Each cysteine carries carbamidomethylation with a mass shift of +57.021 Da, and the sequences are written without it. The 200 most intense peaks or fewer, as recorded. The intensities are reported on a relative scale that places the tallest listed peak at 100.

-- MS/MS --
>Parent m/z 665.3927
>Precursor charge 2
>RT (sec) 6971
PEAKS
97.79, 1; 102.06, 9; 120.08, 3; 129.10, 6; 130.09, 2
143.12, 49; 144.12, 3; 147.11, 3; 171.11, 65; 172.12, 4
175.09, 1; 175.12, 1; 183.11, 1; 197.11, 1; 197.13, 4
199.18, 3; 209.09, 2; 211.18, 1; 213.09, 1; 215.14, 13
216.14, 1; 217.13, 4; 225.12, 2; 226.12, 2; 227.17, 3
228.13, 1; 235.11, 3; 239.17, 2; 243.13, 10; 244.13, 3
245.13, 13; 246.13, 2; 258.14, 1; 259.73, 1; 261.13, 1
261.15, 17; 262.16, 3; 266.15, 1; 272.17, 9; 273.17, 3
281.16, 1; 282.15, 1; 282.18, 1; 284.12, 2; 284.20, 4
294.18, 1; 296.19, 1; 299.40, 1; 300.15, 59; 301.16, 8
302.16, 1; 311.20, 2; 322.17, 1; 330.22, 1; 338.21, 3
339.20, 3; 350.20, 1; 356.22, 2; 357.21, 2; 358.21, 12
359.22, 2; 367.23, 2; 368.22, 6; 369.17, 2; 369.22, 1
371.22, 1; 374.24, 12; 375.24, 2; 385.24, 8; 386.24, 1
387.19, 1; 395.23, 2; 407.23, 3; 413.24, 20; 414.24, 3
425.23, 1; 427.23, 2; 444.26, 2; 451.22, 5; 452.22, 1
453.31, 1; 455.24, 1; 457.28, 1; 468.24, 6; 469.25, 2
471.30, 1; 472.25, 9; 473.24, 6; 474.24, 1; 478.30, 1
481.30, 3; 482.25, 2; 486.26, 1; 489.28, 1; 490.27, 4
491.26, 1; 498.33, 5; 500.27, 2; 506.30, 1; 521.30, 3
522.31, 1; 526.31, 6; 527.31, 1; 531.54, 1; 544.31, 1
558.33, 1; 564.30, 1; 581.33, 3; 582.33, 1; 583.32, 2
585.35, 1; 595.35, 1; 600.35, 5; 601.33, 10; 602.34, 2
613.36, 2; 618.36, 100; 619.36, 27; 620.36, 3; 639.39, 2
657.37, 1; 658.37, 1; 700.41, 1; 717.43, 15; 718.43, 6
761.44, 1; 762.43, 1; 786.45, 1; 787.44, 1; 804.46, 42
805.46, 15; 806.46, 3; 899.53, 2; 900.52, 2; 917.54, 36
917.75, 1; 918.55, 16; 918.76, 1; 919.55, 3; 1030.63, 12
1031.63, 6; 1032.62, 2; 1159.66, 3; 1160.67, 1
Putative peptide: GLEILSVPFLNK [99%]
Modifications: none
Elemental formula: C63H104N14O17
Calculated monoisotopic mass: 1328.7704 Da
Mass error: +0.3 ppm
Explained intensity: 82%
Backbone bonds with an ion: 10 of 11
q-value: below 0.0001
Organism: Bacillus atrophaeus
Measured neutral mass: 1328.771 Da
Order taken from the database: G1-L2
Annotation: 618.36 -> y5; 171.11 -> b2; 300.15 -> b3; 143.12 -> a2; 804.46 -> y7; 917.54 -> y8; 619.36 -> y5 13C; 413.24 -> b4; 261.15 -> y2; 918.55 -> y8 13C; 805.46 -> y7 13C; 717.43 -> y6; 245.13 -> int. PF; 215.14 -> int. LE-CO; 1030.63 -> y9; 358.21 -> int. PFL; 374.24 -> y3; 243.13 -> int. LE; 601.33 -> y5-NH3; 472.25 -> int. PFLN; 102.06 -> E immonium; 385.24 -> a4; 301.16 -> b3 13C; 718.43 -> y6 13C; 129.10 -> y1-H2O; 1031.63 -> y9 13C; 172.12 -> b2 13C; 197.13 -> int. VP; 217.13 -> int. PF-CO; 147.11 -> y1; 521.30 -> y4; 338.21 -> int. LEI-H2O; 144.12 -> a2 13C; 919.55 -> y8 13C2; 199.18 -> int. IL-CO; 244.13 -> y2-NH3; 120.08 -> F immonium; 620.36 -> y5 13C2; 262.16 -> y2 13C; 414.24 -> b4 13C; 227.17 -> int. IL; 806.46 -> y7 13C2; 1159.66 -> y10; 356.22 -> int. LEI; 900.52 -> y8-NH3; 357.21 -> y3-NH3; 375.24 -> y3 13C; 899.53 -> y8-H2O; 395.23 -> b4-H2O; 602.34 -> y5-NH3 13C; 359.22 -> int. PFL 13C; 613.36 -> b6; 225.12 -> int. LE-H2O; 130.09 -> y1-NH3; 246.13 -> int. PF 13C; 1160.67 -> y10 13C; 386.24 -> a4 13C; 786.45 -> y7-H2O; 522.31 -> y4 13C; 457.28 -> int. VPFL; 282.15 -> b3-H2O; 595.35 -> b6-H2O; 228.13 -> int. LN; 302.16 -> b3 13C2; 216.14 -> int. LE-CO 13C

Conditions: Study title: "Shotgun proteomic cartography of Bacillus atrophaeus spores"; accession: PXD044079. Sample source (organism): Bacillus atrophaeus ATCC 9372. Sample conditions: strain: ATCC 9372; material: spores; extract: SDS-PAGE single band, trypsin digest. Digestion was done with trypsin. Spectra from Q Exactive HF.